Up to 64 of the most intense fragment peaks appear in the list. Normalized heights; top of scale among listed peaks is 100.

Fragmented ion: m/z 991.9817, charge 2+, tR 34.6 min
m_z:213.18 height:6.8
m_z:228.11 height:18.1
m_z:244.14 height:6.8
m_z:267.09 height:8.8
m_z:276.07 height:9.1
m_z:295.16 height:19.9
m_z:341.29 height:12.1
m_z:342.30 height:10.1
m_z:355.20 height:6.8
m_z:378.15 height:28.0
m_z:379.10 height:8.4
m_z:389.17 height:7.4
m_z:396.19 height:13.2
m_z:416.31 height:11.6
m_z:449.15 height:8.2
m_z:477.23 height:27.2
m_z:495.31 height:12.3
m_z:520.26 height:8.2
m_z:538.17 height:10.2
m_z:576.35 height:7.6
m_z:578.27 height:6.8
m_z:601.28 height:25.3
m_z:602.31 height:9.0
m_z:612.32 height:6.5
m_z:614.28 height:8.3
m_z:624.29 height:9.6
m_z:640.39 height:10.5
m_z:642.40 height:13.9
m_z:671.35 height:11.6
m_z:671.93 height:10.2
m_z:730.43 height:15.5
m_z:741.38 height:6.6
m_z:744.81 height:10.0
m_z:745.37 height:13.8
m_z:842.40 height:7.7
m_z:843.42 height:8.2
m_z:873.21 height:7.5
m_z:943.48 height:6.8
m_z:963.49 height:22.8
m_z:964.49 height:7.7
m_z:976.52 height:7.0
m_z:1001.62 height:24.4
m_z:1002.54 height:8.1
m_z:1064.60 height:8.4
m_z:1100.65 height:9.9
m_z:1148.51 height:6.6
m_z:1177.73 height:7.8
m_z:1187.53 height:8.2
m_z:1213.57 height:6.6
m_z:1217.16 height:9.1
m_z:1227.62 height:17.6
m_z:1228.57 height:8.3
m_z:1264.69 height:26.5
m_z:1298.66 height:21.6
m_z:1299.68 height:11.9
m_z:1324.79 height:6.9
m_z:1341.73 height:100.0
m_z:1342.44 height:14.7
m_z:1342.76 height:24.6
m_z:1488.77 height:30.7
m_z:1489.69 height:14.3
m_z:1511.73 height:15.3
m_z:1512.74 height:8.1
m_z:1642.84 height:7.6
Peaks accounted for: 267.09 -> a2+, 295.16 -> b2+, 378.15 -> b3-H2O+, 379.10 -> b3-H2O+ isotope, 389.17 -> y3+, 396.19 -> b3+, 477.23 -> b4-H2O+, 495.31 -> b4+, 601.28 -> y5+, 602.31 -> y5+ isotope, 624.29 -> b5-H2O+, 642.40 -> b5+, 671.35 -> y13++, 730.43 -> y6+, 843.42 -> y7+, 1001.62 -> y9+, 1002.54 -> y9+ isotope, 1100.65 -> y10+, 1187.53 -> y11+, 1227.62 -> y12-NH3+, 1228.57 -> y12-NH3+ isotope, 1324.79 -> y13-NH3+, 1341.73 -> y13+, 1488.77 -> y14+, 1489.69 -> y14+ isotope
Candidates, best first:
  M[+15.9949]FTVFPGSVTGIEPDNQK, probability 0.99
Molecular formula: C88H135N21O29S
Mass error: +1.7 ppm
Protein's organism: Nitrosopumilus maritimus
Neutral mass: 1981.949 Da
Stretches of unproven order: M1-F2, P6-G7, T10-G11, P14-D15, N16-K18

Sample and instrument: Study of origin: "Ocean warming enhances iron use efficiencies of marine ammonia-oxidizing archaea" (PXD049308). Organism of origin: Nitrosopumilus maritimus SCM1. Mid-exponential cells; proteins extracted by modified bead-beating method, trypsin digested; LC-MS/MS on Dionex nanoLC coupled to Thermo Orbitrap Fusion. Sample conditions: strain: SCM1; material: whole cells; medium: trace metal clean medium with 1 mM ammonia. Protease for the digest: trypsin. Instrument of acquisition: Orbitrap Fusion. The fragment scans are low resolution (about ±0.5 m/z).